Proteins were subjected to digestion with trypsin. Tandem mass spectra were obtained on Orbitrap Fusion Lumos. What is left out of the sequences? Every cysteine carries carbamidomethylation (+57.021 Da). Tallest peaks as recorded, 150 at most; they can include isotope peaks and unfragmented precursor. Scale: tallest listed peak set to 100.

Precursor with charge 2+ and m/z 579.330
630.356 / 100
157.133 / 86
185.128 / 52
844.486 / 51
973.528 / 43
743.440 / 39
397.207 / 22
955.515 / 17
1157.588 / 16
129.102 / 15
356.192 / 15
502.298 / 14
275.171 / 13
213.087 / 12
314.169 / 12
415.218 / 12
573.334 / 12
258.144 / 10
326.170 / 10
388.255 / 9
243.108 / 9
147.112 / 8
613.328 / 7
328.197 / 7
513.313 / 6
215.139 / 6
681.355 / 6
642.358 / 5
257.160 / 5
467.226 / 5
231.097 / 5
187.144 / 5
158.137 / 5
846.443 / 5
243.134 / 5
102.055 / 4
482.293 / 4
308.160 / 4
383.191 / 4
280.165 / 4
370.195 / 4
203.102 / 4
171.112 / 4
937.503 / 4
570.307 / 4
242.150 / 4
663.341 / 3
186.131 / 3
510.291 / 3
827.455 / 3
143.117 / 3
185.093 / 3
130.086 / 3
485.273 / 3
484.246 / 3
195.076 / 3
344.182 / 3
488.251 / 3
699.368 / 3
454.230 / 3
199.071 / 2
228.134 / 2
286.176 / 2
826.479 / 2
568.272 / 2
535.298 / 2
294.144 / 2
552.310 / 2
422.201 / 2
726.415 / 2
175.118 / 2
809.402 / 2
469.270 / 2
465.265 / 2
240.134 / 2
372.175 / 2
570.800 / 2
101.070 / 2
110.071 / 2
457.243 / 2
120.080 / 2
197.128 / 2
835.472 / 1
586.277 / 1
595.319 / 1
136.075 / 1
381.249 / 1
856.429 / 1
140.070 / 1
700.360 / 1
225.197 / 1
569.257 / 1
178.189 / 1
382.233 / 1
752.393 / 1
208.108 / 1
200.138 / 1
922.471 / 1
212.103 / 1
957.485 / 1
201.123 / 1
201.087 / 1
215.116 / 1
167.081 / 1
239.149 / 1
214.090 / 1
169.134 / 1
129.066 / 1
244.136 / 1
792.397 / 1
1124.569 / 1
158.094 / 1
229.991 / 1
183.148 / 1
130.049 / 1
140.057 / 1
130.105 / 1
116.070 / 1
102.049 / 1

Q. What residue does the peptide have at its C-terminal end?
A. K = lysine.

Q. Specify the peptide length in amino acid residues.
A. 11 residues in total.

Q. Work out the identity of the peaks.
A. y1 +K = 147.112, y2 +Q = 275.171, y3 +L = 388.255, y4 +N = 502.298, y5 +A = 573.334, y6 +G = 630.356, y7 +I = 743.440, y8 +T = 844.486, y9 +E = 973.528, b2 +AL = 185.128, b3 +E = 314.169, b4 +T = 415.218, y1-18 = 129.102, y1-17 = 130.086, y2-18 = 257.160, y2-17 = 258.144, y4-17 = 485.273, y6-17 = 613.328, y7-17 = 726.415, y8-18 = 826.479, y8-17 = 827.455, y9-18 = 955.515, y10-17^2+ = 535.298, b4-18 = 397.207, b5-18 = 510.291, b8-18 = 752.393, a2 = 157.133, a3 = 286.176, internal GA = 129.066, internal IG-28 = 143.117, internal IG = 171.112, internal TI-28 = 187.144, internal TI-18 = 197.128, internal NL-28 = 200.138, internal ET-28 = 203.102, internal ET-18 = 213.087, internal TI = 215.139, internal NL = 228.134, internal ET = 231.097, internal LQ = 242.150, internal GAN = 243.108, internal LE = 243.134, internal LET-18 = 326.170, internal LET = 344.182, internal NLQ = 356.192, immonium Q = 101.070, immonium E = 102.055, y1-18 isotope = 130.105, a2 isotope = 158.137, b2 isotope = 186.131, internal ET-18 isotope = 214.090, internal LE isotope = 244.136

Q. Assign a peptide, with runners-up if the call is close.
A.
1) ALETIGANLQK - 99%

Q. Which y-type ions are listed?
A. y1, y2, y3, y4, y5, y6, y7, y8 and y9.

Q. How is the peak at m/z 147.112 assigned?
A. It is y1 at m/z 147.112: the last residue (K), charge 1+.

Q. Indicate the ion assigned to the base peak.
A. The ion observed at m/z 630.356 is y6. It represents the last 6 residues (GANLQK), charge 1+.

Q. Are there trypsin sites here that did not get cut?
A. There are none.